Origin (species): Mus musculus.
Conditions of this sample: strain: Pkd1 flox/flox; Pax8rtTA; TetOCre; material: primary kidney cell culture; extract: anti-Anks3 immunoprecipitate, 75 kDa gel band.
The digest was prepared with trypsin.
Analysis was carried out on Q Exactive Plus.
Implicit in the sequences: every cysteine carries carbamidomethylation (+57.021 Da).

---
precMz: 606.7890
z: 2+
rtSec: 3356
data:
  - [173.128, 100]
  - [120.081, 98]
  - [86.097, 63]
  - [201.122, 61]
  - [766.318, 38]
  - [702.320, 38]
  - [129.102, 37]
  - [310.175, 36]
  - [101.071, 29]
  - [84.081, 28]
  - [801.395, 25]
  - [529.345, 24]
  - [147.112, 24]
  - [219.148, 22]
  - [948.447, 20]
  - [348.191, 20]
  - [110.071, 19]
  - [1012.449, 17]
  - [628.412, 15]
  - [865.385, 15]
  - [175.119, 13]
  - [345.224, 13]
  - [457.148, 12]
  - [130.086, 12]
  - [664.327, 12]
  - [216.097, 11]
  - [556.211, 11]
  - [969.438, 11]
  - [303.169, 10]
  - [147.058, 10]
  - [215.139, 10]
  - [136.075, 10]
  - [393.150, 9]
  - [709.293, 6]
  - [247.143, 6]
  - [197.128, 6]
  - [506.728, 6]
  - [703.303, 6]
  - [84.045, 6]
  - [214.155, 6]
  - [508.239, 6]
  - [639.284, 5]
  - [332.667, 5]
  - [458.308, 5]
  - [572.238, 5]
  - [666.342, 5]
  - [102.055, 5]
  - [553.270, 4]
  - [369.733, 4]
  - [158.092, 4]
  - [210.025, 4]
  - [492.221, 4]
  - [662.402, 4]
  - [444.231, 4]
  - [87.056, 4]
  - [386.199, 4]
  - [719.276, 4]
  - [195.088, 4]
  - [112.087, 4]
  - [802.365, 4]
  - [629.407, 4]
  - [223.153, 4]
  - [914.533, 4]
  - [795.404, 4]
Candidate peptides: {"SLFVGHM(+15.99)DYK": "99%"}
PTMs: oxidation on M7; Formula: C55H81N13O16S; Cleavages seen: 7 of 9; From protein: GTP-binding protein 4 (Gtpbp4, Q99ME9); Protein positions: 204-213; Taxon: Mus musculus; Observed mass: 1211.563 Da; Residues the ladder does not order: S1-L2, M7-D8
Matched peaks: 147.11 (y1) | 310.18 (y2) | 572.24 (y4) | 709.29 (y5) | 766.32 (y6) | 865.39 (y7) | 1012.45 (y8) | 506.73 (y8^2) | 201.12 (b2) | 348.19 (b3) | 129.10 (y1-18) | 130.09 (y1-17) | 508.24 (y4-64) | 702.32 (y6-64) | 948.45 (y8-64) | 173.13 (a2) | 195.09 (int. GH) | 219.15 (int. FV-28) | 247.14 (int. FV) | 457.15 (int. GHM(+15.99)D) | 84.08 (imm(K-17)) | 86.10 (imm(L/I)) | 110.07 (imm(H)) | 120.08 (imm(F)) | 136.08 (imm(Y))